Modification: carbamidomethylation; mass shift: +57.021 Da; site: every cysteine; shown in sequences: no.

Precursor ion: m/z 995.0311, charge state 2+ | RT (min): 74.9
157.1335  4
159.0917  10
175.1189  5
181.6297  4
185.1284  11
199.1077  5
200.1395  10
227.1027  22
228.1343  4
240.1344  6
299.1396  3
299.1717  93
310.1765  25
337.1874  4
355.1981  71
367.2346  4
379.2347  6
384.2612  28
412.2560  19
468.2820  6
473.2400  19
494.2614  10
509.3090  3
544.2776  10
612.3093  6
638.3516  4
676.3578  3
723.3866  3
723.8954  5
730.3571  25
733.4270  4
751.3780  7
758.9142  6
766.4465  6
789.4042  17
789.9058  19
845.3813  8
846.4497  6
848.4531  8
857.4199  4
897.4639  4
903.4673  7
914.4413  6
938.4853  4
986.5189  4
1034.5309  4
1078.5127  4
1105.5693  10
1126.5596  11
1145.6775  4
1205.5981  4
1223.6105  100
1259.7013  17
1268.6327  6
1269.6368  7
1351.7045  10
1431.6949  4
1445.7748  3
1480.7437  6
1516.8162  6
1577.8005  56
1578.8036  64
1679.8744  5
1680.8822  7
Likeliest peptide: LANLPEKPPAIDWAYYK - confident, 99%
Mods: none | Formula: C96H141N21O25 | Calculated monoisotopic mass: 1988.0407 Da | Share of listed intensity explained: 87% | Cleavages seen: 13 of 16 | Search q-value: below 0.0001 | Source protein: ATP synthase peripheral stalk subunit d, mitochondrial (Atp5pd, G3GTF9) | Organism: Cricetulus griseus | Precursor neutral mass: 1988.048 Da | Residues the ladder does not order: P9-I11, Y16-K17
Annotated peaks:
ion	m/z
a2	157.1335
immonium W	159.0917
b2	185.1284
internal PE-CO	199.1077
internal NL-CO	200.1395
internal PE	227.1027
internal NL	228.1343
b3	299.1717
y2	310.1765
internal PEK-H2O	337.1874
internal PEK	355.1981
internal PPAI	379.2347
a4	384.2612
b4	412.2560
internal LPEK	468.2820
y3	473.2400
internal PPAID	494.2614
b5	509.3090
y4	544.2776
y10(2+)	612.3093
b6	638.3516
y11(2+)	676.3578
b13(2+)	723.3866
y5	730.3571
b14(2+)	758.9142
b7	766.4465
y13(2+)	789.4042
y13(2+) 13C	789.9058
y6	845.3813
y16(2+)	938.4853
prec-NH3(2+)	986.5189
y9	1126.5596
y10-H2O	1205.5981
y10	1223.6105
b12	1259.7013
y11	1351.7045
b13	1445.7748
y12	1480.7437
b14	1516.8162
y13	1577.8005
y13 13C	1578.8036
b15	1679.8744
b15 13C	1680.8822

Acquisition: This sample is of Cricetulus griseus origin. The protein sample was treated with trypsin for digestion. The measurements used Orbitrap Eclipse as the mass spectrometer and HCD for fragmentation.